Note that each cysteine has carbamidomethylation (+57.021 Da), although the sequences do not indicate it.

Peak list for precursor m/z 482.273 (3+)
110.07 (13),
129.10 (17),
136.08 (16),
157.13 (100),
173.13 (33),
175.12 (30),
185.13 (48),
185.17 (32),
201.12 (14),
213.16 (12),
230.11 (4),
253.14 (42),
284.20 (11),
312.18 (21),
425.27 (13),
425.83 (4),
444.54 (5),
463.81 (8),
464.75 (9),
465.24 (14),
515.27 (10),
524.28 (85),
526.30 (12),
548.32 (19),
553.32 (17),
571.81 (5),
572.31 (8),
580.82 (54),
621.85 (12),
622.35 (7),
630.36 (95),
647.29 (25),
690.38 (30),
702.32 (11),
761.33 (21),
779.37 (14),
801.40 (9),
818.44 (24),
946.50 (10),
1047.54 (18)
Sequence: AIVITQQHQIHR selected as M+1 (prob. 90%)
Chemical formula: C63H106N22O17 | Calculated mass: 1442.8106 Da | Intensity explained: 70% | Cleavages seen: 10 of 11 | Protein: Nuclear receptor coactivator 5 (NCOA5, Q9HCD5) | Taxon: Homo sapiens | Observed mass: 1443.797 Da (M+1 peak) | Order not fixed by the main ion series: A1-I2
Identified fragments: 110.07: Imm-H | 157.13: a2 | 175.12: y1 | 185.13: b2 | 185.17: internal IV-CO | 213.16: internal IV | 230.11: internal TQ | 284.20: b3 | 312.18: y2 | 425.27: y3 | 465.24: y7-NH3(2+) | 524.28: y8(2+) | 553.32: y4 | 571.81: y9-H2O(2+) | 572.31: y9-H2O(2+) M+1 | 580.82: y9(2+) | 621.85: y10-NH3(2+) | 630.36: y10(2+) | 690.38: y5 | 818.44: y6 | 946.50: y7 | 1047.54: y8

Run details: Species: Homo sapiens. The fragmentation method was HCD.